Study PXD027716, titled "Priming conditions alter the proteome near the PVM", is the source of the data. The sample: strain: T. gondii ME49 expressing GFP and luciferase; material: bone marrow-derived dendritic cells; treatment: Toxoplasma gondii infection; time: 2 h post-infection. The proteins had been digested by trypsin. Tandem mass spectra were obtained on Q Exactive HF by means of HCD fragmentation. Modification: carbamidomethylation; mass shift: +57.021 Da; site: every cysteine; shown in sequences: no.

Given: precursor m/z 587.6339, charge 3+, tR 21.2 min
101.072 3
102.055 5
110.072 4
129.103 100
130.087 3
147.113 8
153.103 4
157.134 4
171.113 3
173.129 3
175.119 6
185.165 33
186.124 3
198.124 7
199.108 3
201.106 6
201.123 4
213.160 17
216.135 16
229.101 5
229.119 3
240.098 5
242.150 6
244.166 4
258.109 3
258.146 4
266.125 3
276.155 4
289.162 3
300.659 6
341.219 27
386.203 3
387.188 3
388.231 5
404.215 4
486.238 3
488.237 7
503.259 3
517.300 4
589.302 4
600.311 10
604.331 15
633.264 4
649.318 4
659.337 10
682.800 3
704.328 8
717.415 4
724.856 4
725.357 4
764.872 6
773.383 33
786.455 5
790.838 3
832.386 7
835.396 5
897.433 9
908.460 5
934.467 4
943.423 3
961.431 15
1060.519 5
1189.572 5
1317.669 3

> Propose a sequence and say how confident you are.
SKPMKEDNNLSLQEK [99%]

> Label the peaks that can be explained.
101.072 is imm Q, 102.055 is imm E, 129.103 is y1-H2O, 130.087 is y1-NH3, 147.113 is y1, 198.124 is b2-H2O, 199.108 is b2-NH3, 216.135 is b2, 258.146 is y2-H2O, 276.155 is y2, 386.203 is y3-H2O, 387.188 is y3-NH3, 404.215 is y3, 486.238 is int(PMKE), 517.300 is y4, 604.331 is y5, 659.337 is y11++, 717.415 is y6, 724.856 is y12++, 725.357 is y12++ isotope, 764.872 is y13-NH3++, 773.383 is y13++, 1189.572 is y10, 1317.669 is y11
Looks chimeric with: IVEQDTM(ox)PPK/2 at m/z 587.30, with 213.160 is b2, 244.166 is y2, 341.219 is y3, 589.302 is y5, 704.328 is y6, 832.386 is y7, 961.431 is y8